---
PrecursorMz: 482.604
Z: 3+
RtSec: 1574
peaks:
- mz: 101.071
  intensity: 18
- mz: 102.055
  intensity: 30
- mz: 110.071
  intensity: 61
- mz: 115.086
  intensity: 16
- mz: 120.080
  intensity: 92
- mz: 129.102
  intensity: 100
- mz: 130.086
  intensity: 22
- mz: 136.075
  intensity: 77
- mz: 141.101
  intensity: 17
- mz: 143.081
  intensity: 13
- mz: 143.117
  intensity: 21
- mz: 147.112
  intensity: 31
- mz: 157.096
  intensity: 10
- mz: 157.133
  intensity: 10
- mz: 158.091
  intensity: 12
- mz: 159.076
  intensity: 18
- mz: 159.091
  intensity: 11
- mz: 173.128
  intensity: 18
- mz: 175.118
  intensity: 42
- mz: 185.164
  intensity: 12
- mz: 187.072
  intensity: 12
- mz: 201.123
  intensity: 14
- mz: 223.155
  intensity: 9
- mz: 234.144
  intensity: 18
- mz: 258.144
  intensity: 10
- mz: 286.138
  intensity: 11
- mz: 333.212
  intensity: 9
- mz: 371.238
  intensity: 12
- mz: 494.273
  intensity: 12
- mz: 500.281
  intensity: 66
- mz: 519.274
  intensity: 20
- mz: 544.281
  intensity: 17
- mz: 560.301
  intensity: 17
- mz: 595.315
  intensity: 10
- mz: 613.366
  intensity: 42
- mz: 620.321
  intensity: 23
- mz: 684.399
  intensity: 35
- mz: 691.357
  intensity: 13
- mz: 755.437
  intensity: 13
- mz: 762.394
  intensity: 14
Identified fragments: 147.112 y1; 234.144 y2; 333.212 y3; 519.274 y5; 620.321 y6; 691.357 y7; 762.394 y8; 371.238 b3; 500.281 b4; 613.366 b5; 684.399 b6; 755.437 b7; 129.102 y1-H2O; 130.086 y1-NH3; 286.138 int. GEV; 102.055 Imm-E
Putative IDs:
- RTIEIAAATGEVSK	0.99
Modified residues: none | Intensity explained: 46% | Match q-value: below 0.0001 | Source protein: AAA+ ATPase domain-containing protein (PTTT1_LOCUS62, A0A8J9X0E9) | Protein positions: 102-115 | Species: Phaeodactylum tricornutum | Neutral mass: 1444.790 Da | Residues whose order the peaks leave open: R1-I3, G10-E11

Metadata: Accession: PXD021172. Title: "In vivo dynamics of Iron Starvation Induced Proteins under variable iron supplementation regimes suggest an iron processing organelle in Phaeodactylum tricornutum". The sample was obtained from Phaeodactylum tricornutum. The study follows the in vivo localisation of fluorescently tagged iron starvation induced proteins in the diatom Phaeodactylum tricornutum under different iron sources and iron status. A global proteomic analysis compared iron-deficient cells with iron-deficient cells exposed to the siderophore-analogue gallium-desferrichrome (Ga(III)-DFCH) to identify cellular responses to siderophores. Sample details: material: cells. The proteins were cleaved with trypsin. The instrument was Q Exactive Plus.